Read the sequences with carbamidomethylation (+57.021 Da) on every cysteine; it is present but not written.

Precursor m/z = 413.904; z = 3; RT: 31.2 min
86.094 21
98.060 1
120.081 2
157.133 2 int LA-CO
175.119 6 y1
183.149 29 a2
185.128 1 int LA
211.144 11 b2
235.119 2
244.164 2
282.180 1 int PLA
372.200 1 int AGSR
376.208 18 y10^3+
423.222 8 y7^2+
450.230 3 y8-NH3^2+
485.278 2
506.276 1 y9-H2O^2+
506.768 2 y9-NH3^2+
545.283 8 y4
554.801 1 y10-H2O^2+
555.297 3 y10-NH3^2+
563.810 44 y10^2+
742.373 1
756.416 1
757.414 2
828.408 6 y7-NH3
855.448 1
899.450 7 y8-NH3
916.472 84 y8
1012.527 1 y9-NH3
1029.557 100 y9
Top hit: LPLAGSRPSWR
Certainty: 99%
Modified residues: none
Calculated mass: 1238.6884 Da
Protein's organism: Sordaria macrospora
Precursor neutral mass: 1238.690 Da

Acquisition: The analysed material came from Sordaria macrospora. Sample details: strain: R19027 (wild type); genotype: wild type; genome: PRJNA391581; material: mycelium; time: 7 days; medium: BMM liquid medium; method: trypsin digestion, pH 8. Cleaved with trypsin.